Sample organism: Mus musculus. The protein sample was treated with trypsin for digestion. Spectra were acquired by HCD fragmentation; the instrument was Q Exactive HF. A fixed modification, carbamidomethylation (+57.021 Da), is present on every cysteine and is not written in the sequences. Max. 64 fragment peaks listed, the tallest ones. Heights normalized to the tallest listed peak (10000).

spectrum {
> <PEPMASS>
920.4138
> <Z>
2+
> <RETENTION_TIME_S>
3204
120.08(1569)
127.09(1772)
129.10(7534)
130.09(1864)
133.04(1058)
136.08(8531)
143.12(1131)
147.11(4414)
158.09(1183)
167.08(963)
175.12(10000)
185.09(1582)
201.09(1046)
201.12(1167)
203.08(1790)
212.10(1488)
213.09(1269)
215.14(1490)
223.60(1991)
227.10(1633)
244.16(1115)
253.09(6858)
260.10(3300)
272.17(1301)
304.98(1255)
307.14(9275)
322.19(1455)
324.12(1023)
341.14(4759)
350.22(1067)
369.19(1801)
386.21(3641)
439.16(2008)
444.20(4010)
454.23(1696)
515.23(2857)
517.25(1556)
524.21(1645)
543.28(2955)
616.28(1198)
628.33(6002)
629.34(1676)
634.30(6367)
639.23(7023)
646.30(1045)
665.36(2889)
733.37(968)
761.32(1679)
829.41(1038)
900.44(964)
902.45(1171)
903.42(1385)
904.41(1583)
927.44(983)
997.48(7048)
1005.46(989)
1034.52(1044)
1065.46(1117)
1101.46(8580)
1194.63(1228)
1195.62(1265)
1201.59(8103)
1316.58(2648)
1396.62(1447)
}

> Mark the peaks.
120.08 is immonium F; 129.10 is y1-H2O+; 130.09 is y1-NH3+; 133.04 is immonium C(cam); 147.11 is y1+; 201.09 is b2+; 307.14 is y2+; 322.19 is internal-IAH; 439.16 is internal-GEHD; 444.20 is y3+; 515.23 is y4+; 524.21 is b5+; 628.33 is y5+; 639.23 is b6+; 1065.46 is b10+; 1201.59 is y10+; 1396.62 is b13+

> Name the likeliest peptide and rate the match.
AEGEHDPVTEFIAHCK, confident

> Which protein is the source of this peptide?
Negative elongation factor D (Nelfcd, Q922L6), residues 569 to 584.

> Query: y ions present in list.
y1, y2, y3, y4, y5 and y10.

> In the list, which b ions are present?
b2, b5, b6, b10 and b13.

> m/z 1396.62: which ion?
m/z 1396.62 is assigned as b13+, that is, the first 13 residues (AEGEHDPVTEFIA), charge 1+.